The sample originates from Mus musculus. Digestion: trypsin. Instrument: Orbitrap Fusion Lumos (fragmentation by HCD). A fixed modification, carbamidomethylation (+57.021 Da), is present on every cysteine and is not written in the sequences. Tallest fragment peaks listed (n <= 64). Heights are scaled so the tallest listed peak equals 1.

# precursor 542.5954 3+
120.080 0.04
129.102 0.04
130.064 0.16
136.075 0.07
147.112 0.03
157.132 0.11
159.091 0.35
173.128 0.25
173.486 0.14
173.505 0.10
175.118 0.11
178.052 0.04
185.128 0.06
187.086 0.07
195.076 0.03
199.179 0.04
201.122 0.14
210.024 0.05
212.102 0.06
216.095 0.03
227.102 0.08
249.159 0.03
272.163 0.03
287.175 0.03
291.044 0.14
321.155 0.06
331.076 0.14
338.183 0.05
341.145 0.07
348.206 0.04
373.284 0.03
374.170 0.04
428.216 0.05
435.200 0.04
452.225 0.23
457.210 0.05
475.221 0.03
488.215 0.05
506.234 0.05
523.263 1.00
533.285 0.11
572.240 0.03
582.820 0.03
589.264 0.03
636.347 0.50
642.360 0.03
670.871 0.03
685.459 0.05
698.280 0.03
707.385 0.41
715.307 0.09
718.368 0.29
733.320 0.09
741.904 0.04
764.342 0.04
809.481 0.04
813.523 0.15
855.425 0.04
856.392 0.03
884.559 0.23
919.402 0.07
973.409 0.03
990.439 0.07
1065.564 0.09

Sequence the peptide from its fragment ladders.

In neutral form, the 3+ precursor at m/z 542.5954 has a mass of 1624.764 Da.

The y series goes from the C-terminus, and its starting value is water plus a proton (19.018):
y1 175.118: +156.100 = R
y2 338.183: +163.065 = Y
y3 452.225: +114.042 = N
y4 523.263: +71.038 = A
y5 636.347: +113.084 = L/I
y6 707.385: +71.038 = A
Remaining mass between the last y ion and MH+: 918.39 = an unassigned stretch

b series, N-terminal end first, starting from the mass of a proton (1.007):
b2 212.102: +211.095 = a gap that could be N + P
b3 341.145: +129.043 = E
b4 488.215: +147.070 = F
b5 589.264: +101.049 = T
b7 733.320: +144.056 = a gap that could be G + S
b8 919.402: +186.082 = W
b9 990.439: +71.037 = A

What the steps support is [211.095 Da]EFT[144.056 Da]WALANYR; they leave the rest open. L is written for L/I.

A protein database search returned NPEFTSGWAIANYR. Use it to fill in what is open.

211.095 Da is NP, whose residues add up to 211.096.
144.056 Da is SG, whose residues add up to 144.053.
The whole peptide comes to 1624.763 Da, against 1624.764 measured.

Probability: 99%
Assignments: 175.118 [y1] | 338.183 [y2] | 452.225 [y3] | 523.263 [y4] | 636.347 [y5] | 707.385 [y6] | 212.102 [b2] | 341.145 [b3] | 488.215 [b4] | 589.264 [b5] | 733.320 [b7] | 919.402 [b8] | 990.439 [b9] | 321.155 [y2-17] | 435.200 [y3-17] | 506.234 [y4-17] | 195.076 [b2-17] | 572.240 [b5-17] | 715.307 [b7-18] | 973.409 [b9-17] | 157.132 [int. AI-28] | 185.128 [int. AI] | 227.102 [int. PE] | 374.170 [int. PEF] | 475.221 [int. PEFT] | 120.080 [imm. F] | 136.075 [imm. Y] | 159.091 [imm. W]